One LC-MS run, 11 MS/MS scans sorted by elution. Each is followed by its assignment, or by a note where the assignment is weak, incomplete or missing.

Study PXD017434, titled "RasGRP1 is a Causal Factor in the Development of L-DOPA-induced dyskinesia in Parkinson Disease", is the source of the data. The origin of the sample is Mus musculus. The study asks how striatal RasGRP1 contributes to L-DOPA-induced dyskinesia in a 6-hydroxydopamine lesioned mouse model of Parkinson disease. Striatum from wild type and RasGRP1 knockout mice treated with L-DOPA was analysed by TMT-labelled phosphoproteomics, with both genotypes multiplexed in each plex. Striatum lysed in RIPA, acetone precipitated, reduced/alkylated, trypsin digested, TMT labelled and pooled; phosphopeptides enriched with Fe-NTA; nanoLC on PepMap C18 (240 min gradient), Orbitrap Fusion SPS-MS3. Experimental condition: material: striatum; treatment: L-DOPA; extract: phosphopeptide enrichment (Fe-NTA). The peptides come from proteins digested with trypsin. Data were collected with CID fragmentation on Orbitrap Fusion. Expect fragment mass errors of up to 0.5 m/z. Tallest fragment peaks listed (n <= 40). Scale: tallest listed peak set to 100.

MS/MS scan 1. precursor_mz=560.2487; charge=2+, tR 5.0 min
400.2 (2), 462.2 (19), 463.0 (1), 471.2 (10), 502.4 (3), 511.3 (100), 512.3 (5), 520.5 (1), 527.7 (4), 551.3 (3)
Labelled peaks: nothing assigned
ID: no reliable match

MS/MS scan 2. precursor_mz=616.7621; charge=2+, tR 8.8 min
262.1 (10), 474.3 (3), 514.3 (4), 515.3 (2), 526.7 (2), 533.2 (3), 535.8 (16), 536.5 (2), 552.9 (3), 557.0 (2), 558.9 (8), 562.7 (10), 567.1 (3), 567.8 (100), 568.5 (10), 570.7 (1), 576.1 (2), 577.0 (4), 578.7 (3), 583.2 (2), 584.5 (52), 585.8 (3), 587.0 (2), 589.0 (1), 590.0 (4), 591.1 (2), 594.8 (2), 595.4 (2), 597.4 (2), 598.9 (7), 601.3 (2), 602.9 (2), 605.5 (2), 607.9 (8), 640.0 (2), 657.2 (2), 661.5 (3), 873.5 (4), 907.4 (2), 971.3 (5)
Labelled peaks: 262.1 y2 +SR, 474.3 y4 +PD, 971.3 b6, 514.3 b3-H3PO4, 595.4 b3-NH3, 661.5 b4-H3PO4, 873.5 b6-H3PO4, 584.5 a3, 567.8 prec-H3PO4^2, 607.9 prec-H2O^2, 515.3 b3-H3PO4 iso1
ID: (tmt)-QSS(ph)M(ox)PDSR
How sure: 15%
Next best: (tmt)-QS(ph)SM(ox)PDSR 10%

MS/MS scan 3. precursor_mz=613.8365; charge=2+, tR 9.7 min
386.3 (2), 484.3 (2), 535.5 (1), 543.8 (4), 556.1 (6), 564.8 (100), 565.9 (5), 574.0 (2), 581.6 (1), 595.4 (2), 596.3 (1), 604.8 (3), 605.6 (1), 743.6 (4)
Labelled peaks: nothing assigned
ID: none found

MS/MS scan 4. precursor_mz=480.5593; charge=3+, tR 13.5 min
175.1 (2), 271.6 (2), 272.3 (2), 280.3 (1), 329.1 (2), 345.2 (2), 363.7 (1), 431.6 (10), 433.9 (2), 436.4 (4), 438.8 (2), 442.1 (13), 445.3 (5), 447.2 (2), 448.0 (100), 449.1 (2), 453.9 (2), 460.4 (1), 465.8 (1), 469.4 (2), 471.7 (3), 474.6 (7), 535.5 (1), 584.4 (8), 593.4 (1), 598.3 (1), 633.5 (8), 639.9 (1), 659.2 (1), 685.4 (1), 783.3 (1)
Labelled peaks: nothing assigned
ID: not identified

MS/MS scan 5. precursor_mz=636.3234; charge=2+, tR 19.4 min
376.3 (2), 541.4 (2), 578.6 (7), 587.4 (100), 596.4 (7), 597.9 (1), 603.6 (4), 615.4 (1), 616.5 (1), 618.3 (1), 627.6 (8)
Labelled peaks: nothing assigned
ID: no confident match

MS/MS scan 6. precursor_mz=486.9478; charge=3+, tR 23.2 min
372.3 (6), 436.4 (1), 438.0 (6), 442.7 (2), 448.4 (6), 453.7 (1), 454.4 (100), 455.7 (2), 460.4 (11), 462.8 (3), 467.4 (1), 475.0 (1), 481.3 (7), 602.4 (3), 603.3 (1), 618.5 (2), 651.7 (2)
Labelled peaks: nothing assigned
ID: not identified

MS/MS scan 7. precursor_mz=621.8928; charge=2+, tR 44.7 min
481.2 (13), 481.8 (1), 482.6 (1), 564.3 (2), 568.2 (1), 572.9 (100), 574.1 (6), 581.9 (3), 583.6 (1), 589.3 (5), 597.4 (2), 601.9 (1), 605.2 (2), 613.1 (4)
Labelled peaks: 589.3 y3 +RGK(tmt), 597.4 b3 +(tmt)-RNP
ID: (tmt)-RNPGRGK(tmt)
How sure: 35%

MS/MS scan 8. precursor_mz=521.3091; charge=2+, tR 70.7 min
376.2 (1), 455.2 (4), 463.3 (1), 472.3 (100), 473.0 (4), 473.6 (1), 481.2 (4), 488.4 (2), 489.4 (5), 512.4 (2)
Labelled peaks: 512.4 prec-H2O^2
ID: (tmt)-VNRGGGPR
How sure: 60%

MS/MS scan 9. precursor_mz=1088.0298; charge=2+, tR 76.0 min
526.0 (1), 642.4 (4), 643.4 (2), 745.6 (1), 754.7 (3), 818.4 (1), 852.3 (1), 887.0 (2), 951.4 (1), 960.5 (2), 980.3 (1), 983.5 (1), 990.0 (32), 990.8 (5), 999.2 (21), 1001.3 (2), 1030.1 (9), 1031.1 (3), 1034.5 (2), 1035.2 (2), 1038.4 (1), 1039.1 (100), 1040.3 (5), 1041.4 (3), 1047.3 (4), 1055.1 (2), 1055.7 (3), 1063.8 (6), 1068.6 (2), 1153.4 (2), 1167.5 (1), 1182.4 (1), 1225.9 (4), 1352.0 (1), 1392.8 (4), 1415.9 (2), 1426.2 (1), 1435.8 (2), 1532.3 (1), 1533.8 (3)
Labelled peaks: 642.4 y5, 1225.9 y8 +PK(tmt)E, 1392.8 y9 +S(ph), 1047.3 b6, 1533.8 b8 +K(tmt)E, 852.3 b5-H3PO4, 1030.1 b6-NH3, 1435.8 b8-H3PO4, 1039.1 prec-H3PO4^2, 643.4 y5 iso1, 1031.1 b6-NH3 iso1
ID: (ac)-S(ph)K(tmt)SES(ph)PK(tmt)EPEQLR
How sure: 60%
Next best: (ac)-SK(tmt)S(ph)ES(ph)PK(tmt)EPEQLR 15%

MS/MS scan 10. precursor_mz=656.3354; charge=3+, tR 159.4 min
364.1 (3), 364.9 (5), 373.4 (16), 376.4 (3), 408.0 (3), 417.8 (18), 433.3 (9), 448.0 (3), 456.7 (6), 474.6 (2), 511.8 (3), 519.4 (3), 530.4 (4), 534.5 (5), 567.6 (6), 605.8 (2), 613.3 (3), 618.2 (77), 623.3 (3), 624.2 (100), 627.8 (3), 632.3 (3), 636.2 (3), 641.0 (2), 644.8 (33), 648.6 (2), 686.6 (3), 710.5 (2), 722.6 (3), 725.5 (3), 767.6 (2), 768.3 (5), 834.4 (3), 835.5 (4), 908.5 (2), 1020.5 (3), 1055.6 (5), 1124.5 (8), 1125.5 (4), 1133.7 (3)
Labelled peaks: nothing assigned
ID: unassigned

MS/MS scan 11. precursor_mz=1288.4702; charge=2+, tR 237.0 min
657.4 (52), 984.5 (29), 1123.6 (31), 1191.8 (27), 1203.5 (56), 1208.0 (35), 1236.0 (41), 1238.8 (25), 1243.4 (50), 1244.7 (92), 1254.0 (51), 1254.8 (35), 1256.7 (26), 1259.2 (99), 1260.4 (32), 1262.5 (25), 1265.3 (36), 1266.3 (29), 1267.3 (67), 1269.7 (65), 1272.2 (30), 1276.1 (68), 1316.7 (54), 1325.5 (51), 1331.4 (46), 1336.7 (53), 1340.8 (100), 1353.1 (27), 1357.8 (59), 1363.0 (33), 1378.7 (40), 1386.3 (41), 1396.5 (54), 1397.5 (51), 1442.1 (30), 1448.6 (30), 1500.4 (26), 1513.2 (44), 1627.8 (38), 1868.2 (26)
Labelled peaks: nothing assigned
ID: no confident match